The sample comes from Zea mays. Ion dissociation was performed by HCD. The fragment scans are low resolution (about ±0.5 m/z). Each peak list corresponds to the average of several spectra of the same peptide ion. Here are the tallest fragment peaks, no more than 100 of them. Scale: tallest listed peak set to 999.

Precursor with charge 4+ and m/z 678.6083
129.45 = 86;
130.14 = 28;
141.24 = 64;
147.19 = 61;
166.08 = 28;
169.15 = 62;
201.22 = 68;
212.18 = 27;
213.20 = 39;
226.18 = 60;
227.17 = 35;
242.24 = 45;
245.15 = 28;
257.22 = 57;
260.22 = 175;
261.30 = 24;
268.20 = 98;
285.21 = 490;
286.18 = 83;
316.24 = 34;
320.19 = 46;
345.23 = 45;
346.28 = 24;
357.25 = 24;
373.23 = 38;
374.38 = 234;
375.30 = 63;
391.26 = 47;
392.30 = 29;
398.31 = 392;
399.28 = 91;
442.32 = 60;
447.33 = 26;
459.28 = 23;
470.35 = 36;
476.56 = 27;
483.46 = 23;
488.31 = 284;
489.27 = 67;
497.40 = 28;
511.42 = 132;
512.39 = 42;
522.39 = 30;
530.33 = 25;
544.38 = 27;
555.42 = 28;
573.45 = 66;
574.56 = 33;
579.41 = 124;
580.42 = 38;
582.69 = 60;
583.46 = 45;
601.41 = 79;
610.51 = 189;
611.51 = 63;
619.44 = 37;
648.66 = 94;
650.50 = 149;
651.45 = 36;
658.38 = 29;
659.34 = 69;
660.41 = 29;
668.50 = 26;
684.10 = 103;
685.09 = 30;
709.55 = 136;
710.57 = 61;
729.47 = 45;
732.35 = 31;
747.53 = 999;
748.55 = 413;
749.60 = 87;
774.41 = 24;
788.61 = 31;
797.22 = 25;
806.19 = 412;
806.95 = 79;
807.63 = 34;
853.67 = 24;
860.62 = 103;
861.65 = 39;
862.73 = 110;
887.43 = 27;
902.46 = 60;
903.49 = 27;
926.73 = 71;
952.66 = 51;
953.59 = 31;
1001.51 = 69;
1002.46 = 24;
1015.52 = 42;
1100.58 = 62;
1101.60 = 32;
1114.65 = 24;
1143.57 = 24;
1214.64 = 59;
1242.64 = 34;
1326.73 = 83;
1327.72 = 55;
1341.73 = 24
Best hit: FHIIVVKDPDMAEDLQIPAGFDLK (high)
Modifications: none; Monoisotopic mass: 2710.4040 Da; Bonds covered: 17 of 23; Residues the ladder does not order: F1-H2, K7-D8, P9-M11, E13-D14, F21-D22
Assignments: y1-17 130.14; y1 147.19; a2 257.22; y2 260.22; b2-17 268.20; b2 285.21; y7^2 374.38; b3 398.31; b3 isotope 399.28; b4 511.42; b4 isotope 512.39; y4 522.39; y5 579.41; y5 isotope 580.42; b5 610.51; b5 isotope 611.51; b11^2 648.66; y6 650.50; y6 isotope 651.45; b12^2 684.10; b6 709.55; b6 isotope 710.57; y7-18 729.47; y7 747.53; b14^2 806.19; y8 860.62; y8 isotope 861.65; b15^2 862.73; b8 952.66; b8 isotope 953.59